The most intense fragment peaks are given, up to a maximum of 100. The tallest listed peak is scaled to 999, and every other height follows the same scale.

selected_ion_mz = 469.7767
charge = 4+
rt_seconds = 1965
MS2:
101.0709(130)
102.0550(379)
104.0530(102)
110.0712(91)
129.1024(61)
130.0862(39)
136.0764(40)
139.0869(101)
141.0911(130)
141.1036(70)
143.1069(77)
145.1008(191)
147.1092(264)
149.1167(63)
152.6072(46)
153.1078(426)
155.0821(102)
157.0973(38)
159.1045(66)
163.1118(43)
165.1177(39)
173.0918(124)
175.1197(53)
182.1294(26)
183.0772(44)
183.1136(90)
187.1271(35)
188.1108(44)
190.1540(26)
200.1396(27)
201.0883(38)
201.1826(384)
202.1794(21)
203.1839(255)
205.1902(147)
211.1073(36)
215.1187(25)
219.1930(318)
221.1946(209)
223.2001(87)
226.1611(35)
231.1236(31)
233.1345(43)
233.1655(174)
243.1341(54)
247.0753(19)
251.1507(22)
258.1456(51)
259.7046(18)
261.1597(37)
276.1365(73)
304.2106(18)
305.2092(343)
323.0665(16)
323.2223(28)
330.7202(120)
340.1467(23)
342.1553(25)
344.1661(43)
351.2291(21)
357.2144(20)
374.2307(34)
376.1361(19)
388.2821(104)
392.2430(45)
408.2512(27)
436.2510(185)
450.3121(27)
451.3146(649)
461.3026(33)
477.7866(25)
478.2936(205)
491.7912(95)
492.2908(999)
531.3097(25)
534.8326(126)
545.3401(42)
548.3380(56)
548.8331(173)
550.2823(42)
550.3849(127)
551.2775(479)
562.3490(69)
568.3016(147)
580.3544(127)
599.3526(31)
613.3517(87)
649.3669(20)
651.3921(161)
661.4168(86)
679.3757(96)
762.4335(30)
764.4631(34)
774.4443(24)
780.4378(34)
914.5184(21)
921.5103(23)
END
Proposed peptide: [iTRAQ8plex]-MDK[iTRAQ8plex]LEAEK[iTRAQ8plex], probability 99%
Modifications: an iTRAQ 8-plex tag on the N-terminus, an iTRAQ 8-plex tag on K3 and an iTRAQ 8-plex tag on K8; Calculated monoisotopic mass: 1875.0904 Da; Precursor error: -6.7 ppm; Explained intensity: 39%; Bonds covered: 7 of 7; Precursor neutral mass: 1875.078 Da; Residues the ladder does not order: none
Peak labels: imm. E = 102.06, imm. M = 104.05, y1++ = 226.16, whole tag = 305.21, a1 = 408.25, b1 = 436.25, y1 = 451.31, b3++ = 492.29, b4++ = 548.83, b2 = 551.28, y2-H2O = 562.35, y2 = 580.35, b5++ = 613.35, y3 = 651.39, int. DK[iTRAQ8plex]L = 661.42, y4-H2O = 762.43, y4 = 780.44

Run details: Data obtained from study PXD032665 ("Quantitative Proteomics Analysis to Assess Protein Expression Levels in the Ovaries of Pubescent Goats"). The specimen is from Capra hircus. The sample: strain: Anhui white goat; material: ovary; itraq mix: prepubertal and pubertal ovaries. Protease: trypsin. Instrument of acquisition: Q Exactive HF.